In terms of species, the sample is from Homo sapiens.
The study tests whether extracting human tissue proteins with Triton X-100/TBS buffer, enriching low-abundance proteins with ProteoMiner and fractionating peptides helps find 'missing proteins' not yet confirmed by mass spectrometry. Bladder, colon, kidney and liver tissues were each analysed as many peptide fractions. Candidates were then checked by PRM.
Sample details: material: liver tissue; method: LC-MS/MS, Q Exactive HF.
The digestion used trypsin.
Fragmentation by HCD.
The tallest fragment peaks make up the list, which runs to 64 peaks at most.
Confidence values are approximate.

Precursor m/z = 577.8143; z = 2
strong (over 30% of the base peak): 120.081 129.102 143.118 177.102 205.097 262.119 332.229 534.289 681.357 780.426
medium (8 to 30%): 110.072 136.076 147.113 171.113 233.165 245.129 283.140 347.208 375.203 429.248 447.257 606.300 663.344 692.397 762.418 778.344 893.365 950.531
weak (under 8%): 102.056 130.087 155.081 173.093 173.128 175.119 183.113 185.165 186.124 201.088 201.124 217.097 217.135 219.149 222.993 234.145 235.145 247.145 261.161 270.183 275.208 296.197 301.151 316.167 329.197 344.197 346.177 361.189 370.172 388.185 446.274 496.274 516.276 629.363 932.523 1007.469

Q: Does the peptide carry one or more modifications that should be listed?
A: Yes, deamidation on N8.

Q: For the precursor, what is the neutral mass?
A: Evaluating 2 × (m/z − 1.00728) gives 1153.614 Da.

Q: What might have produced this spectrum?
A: GFGIVFSN[+0.9840]GKK
ID confidence: confident, 99%

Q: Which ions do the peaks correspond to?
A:
| m/z | ion |
|---|---|
| 120.081 | imm(F) |
| 129.102 | y1-H2O |
| 130.087 | y1-NH3 |
| 143.118 | int(GI-CO) |
| 147.113 | y1 |
| 171.113 | int(GI) |
| 177.102 | a2 |
| 186.124 | int(GK) |
| 205.097 | b2 |
| 219.149 | int(VF-CO) |
| 247.145 | int(VF) |
| 262.119 | b3 |
| 270.183 | int(GIV) |
| 275.208 | y2 |
| 301.151 | int(N[+0.9840]GK) |
| 332.229 | y3 |
| 347.208 | a4 |
| 375.203 | b4 |
| 388.185 | int(SN[+0.9840]GK) |
| 429.248 | y4-H2O |
| 447.257 | y4 |
| 516.276 | y5-H2O |
| 534.289 | y5 |
| 663.344 | y6-H2O |
| 681.357 | y6 |
| 762.418 | y7-H2O |
| 780.426 | y7 |
| 932.523 | y9-H2O |
| 950.531 | y9 |

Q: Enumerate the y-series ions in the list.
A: y1, y2, y3, y4, y5, y6, y7 and y9.

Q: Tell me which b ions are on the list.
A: b2, b3 and b4.

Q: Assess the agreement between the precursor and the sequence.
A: The error is +0.8 ppm relative to the theoretical m/z of 577.8139.